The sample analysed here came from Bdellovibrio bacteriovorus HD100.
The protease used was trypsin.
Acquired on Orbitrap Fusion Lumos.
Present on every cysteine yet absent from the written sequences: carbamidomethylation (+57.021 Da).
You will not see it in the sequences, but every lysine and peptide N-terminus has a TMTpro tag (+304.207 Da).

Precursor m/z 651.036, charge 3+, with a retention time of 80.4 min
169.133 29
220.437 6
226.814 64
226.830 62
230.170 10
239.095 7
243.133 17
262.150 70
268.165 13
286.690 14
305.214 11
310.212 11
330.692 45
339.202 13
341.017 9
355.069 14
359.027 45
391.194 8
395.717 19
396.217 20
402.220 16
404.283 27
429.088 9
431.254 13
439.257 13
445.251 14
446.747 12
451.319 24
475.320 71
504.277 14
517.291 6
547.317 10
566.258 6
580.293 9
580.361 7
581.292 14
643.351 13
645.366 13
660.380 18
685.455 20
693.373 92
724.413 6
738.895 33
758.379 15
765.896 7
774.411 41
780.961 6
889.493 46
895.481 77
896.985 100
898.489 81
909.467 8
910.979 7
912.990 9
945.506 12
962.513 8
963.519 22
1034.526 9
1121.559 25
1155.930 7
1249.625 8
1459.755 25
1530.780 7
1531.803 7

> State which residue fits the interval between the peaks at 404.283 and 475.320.
A difference of 71.037 is observed; it matches alanine (A), residue mass 71.037.

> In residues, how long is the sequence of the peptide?
14 amino acid residues.

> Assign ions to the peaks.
[(262.150, "y2"), (305.214, "cleaved tag"), (330.692, "y5++"), (339.202, "int. PLQ"), (391.194, "y3"), (404.283, "b1"), (475.320, "b2"), (504.277, "y4"), (643.351, "y5-NH3"), (645.366, "precursor-NH3+++"), (660.380, "y5"), (685.455, "b4"), (724.413, "b10++"), (738.895, "y12++"), (758.379, "y6-NH3"), (765.896, "y13-NH3++"), (774.411, "y13++"), (780.961, "b11++"), (1034.526, "y8-NH3"), (1121.559, "y9-NH3"), (1249.625, "y10-NH3"), (1459.755, "y12-NH3"), (1530.780, "y13-NH3")]

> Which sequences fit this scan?
VAPLQSYLDRIESR, probability 0.99

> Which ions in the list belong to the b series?
b1, b2, b4, b10 and b11.

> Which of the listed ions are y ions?
y2, y3, y4, y5, y12 and y13.

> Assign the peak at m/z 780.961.
m/z: 780.961 | Ion: b11++ | Description: the first 11 residues (VAPLQSYLDRI), charge 2+